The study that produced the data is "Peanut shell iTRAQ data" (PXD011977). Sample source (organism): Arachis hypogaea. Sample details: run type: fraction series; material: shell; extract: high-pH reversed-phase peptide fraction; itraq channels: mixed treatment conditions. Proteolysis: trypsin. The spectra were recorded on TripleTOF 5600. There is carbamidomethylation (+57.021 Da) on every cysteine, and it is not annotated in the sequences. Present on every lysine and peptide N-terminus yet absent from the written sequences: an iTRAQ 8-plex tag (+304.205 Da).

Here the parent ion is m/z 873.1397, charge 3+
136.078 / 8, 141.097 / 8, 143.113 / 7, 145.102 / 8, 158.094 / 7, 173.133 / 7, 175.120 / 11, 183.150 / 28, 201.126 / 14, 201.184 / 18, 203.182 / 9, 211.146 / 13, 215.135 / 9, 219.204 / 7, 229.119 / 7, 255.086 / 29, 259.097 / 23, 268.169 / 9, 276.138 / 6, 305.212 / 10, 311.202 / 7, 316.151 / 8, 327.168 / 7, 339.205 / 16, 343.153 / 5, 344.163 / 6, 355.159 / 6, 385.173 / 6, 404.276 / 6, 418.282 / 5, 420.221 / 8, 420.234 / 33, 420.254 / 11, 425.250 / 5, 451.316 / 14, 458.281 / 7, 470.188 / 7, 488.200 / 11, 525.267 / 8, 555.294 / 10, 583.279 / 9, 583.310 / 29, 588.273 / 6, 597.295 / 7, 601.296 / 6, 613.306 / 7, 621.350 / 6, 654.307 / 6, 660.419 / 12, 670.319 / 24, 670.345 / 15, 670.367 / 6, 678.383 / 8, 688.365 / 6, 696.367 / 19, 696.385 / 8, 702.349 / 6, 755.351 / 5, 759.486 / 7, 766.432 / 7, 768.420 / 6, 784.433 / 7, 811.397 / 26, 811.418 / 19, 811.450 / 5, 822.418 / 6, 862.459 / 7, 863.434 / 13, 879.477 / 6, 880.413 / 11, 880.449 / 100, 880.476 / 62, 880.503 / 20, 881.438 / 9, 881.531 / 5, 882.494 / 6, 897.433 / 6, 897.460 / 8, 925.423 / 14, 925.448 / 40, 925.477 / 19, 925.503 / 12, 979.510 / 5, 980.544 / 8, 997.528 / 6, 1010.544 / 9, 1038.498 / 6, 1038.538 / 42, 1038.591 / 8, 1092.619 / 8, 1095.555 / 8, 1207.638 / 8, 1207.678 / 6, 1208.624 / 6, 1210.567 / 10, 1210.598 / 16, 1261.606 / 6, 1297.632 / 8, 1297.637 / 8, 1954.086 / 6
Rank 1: DYLDNIGDSLDLVPIGAFYGR
Confidence: 99%
Error: +22.7 ppm
Cleavages seen: 15 of 20
From protein: DNA ligase (Ahy_A03g016958, A0A445E515)
Species: Arachis hypogaea
Order taken from the database: L12-V13, P14-I15, A17-G20
Identified fragments: 175.120 [y1], 613.306 [y5], 670.319 [y6], 880.476 [y8], 1092.619 [y10], 1207.638 [y11], 420.234 [b1], 583.310 [b2], 696.385 [b3], 811.418 [b4], 925.448 [b5], 1038.538 [b6], 1095.555 [b7], 1210.598 [b8], 1297.632 [b9], 158.094 [y1-NH3], 863.434 [y8-NH3], 678.383 [b3-H2O], 897.460 [a5], 1010.544 [a6], 316.151 [int(DSL)], 136.078 [imm Y], 305.212 [intact tag]